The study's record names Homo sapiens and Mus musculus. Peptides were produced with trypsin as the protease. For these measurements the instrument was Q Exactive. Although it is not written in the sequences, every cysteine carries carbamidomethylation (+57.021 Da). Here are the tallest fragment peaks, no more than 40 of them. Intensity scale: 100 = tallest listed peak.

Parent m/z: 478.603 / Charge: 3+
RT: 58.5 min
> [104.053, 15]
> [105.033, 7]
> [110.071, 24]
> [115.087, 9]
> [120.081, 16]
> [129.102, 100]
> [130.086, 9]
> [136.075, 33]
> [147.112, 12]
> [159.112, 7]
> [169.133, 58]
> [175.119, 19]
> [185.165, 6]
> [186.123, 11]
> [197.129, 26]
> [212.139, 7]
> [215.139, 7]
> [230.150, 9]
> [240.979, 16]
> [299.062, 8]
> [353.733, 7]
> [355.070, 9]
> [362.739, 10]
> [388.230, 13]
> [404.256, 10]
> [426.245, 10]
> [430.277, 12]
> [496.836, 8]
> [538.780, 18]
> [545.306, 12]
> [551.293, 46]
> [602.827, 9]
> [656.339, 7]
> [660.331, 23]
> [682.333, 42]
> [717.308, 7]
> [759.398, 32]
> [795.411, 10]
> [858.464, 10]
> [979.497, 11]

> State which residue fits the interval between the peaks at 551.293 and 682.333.
Gap of 131.040 observed, consistent with residue mass 131.040 for methionine (M).

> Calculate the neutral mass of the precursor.
Using (m/z − 1.00728) × 3, the mass is 1432.787 Da.

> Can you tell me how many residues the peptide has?
12 amino acid residues.

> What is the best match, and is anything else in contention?
TKKPPSLMYNVR [very high, 98%]

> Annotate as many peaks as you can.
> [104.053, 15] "imm(M)"
> [105.033, 7] "none"
> [110.071, 24] "none"
> [115.087, 9] "none"
> [120.081, 16] "none"
> [129.102, 100] "none"
> [130.086, 9] "none"
> [136.075, 33] "imm(Y)"
> [147.112, 12] "none"
> [159.112, 7] "none"
> [169.133, 58] "none"
> [175.119, 19] "y1"
> [185.165, 6] "none"
> [186.123, 11] "none"
> [197.129, 26] "none"
> [212.139, 7] "b2-H2O"
> [215.139, 7] "none"
> [230.150, 9] "b2"
> [240.979, 16] "none"
> [299.062, 8] "none"
> [353.733, 7] "none"
> [355.070, 9] "none"
> [362.739, 10] "none"
> [388.230, 13] "y3"
> [404.256, 10] "none"
> [426.245, 10] "none"
> [430.277, 12] "none"
> [496.836, 8] "none"
> [538.780, 18] "y9 2+"
> [545.306, 12] "none"
> [551.293, 46] "y4"
> [602.827, 9] "y10 2+"
> [656.339, 7] "none"
> [660.331, 23] "none"
> [682.333, 42] "y5"
> [717.308, 7] "none"
> [759.398, 32] "none"
> [795.411, 10] "y6"
> [858.464, 10] "none"
> [979.497, 11] "y8"

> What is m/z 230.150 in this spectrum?
It is b2 at m/z 230.150: the first 2 residues (TK), charge 1+.

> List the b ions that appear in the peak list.
b2.

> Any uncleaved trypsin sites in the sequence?
1 in total, after K2.

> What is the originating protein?
Nitric oxide-associated protein 1 (NOA1, Q8NC60, Homo sapiens), residues 679 to 690.